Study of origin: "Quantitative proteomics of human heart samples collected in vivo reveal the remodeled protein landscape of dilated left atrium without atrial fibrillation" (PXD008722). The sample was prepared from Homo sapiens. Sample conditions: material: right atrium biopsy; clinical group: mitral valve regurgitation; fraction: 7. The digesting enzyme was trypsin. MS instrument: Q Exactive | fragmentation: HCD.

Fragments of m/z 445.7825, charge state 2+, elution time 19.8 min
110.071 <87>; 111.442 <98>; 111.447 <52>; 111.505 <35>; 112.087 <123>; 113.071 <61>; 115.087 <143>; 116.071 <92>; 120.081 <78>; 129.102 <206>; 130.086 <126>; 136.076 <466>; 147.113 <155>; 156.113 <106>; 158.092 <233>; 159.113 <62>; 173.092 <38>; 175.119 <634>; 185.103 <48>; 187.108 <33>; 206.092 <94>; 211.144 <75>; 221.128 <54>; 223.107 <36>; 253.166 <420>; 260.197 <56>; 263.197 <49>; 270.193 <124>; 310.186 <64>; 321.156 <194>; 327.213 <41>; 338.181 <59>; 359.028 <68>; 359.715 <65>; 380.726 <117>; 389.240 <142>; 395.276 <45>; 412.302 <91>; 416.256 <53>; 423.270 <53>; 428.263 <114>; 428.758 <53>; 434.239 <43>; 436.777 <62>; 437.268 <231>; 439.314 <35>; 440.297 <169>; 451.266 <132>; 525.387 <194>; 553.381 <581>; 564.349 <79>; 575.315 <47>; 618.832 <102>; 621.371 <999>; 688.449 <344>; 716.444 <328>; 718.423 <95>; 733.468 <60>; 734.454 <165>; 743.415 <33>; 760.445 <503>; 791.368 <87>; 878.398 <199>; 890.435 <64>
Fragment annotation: 112.087: R-NH3 immonium | 136.076: Y immonium | 158.092: y_1-NH3 | 175.119: y_1 | 253.166: b_2-NH3 | 270.193: b_2 | 310.186: b_3-NH3 | 321.156: y_2-NH3 | 327.213: b_3 | 338.181: y_2 | 380.726: y_6-NH3²⁺ | 389.240: y_6²⁺ | 412.302: a_4 | 423.270: b_4-NH3 | 434.239: y_3-NH3 | 436.777: parent-H2O²⁺ | 437.268: parent-NH3²⁺ | 440.297: b_4 | 451.266: y_3 | 525.387: a_5 | 553.381: b_5 | 564.349: y_4 | 621.371: y_5 | 688.449: a_6 | 716.444: b_6 | 760.445: y_6-NH3
Candidate peptides:
#1 IRGILYR (99%)
Modified residues: none
Elemental formula: C41H71N13O9
Calculated monoisotopic mass: 889.5498 Da
Explained intensity: 68%
From protein: ATP synthase F(1) complex subunit gamma, mitochondrial (ATP5F1C, P36542)
Residues: 137-143